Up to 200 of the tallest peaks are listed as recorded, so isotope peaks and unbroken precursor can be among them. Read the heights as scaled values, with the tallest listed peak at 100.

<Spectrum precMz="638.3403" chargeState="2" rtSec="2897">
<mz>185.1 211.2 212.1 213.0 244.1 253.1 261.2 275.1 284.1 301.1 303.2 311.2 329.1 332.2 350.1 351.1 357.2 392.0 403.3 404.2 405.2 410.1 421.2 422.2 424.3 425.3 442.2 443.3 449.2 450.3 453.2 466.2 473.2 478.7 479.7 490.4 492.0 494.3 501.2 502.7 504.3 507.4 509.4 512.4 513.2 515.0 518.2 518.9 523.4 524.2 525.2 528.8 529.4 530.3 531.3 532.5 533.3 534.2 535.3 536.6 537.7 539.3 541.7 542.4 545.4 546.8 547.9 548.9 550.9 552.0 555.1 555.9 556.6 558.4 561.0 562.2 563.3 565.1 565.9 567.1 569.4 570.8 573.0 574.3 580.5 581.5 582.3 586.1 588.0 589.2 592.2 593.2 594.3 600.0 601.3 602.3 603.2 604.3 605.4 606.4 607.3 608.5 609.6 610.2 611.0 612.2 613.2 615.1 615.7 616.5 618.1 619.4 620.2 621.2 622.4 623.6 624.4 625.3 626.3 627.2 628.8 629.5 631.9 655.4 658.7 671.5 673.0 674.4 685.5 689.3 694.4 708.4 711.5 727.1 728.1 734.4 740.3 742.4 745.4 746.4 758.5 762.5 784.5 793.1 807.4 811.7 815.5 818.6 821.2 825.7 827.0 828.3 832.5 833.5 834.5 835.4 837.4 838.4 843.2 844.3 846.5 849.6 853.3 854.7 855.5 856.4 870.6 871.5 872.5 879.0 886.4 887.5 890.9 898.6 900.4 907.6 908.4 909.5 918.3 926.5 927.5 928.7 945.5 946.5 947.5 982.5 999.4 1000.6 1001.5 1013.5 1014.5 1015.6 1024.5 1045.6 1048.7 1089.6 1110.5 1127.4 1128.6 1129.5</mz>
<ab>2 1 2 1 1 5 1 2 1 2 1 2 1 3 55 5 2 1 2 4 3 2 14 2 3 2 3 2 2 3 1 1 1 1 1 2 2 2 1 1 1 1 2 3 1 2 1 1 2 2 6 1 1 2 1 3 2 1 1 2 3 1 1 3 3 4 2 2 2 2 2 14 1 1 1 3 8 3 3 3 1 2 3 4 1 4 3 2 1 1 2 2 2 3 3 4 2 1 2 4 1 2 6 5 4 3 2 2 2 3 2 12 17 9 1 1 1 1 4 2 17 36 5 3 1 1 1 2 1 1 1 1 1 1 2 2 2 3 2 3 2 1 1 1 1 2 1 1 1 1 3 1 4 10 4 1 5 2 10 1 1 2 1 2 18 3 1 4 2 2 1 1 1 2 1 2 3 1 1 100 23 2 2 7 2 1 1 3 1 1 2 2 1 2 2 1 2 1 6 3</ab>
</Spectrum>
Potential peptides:
#1 VSFAHLSLAPSF	almost certain
Mods: none; Elemental formula: C61H90N14O16; Calculated monoisotopic mass: 1274.6659 Da; Intensity explained: 42%; Backbone bonds with an ion: 8 of 11; Specificity: one end was not made by the enzyme; Order not fixed by the main ion series: V1-A4
Peaks accounted for:
- 253.1: y2
- 332.2: y3-18
- 350.1: y3
- 351.1: y3 isotope
- 421.2: y4
- 422.2: y4 isotope
- 542.4: b5
- 555.9: b11^2+
- 629.5: precursor-18^2+
- 655.4: b6
- 742.4: b7
- 837.4: b8-18
- 838.4: b8-18 isotope
- 855.5: b8
- 856.4: b8 isotope
- 871.5: y8
- 872.5: y8 isotope
- 908.4: b9-18
- 909.5: b9-18 isotope
- 926.5: b9
- 927.5: b9 isotope
- 1110.5: b11

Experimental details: Sample conditions: run type: standard; material: synthetic tryptic peptide pool. Recorded with CID fragmentation (instrument: Orbitrap Fusion ETD). Fragments were measured at unit resolution, so match them within 0.5 m/z. Origin: chemical peptide synthesis.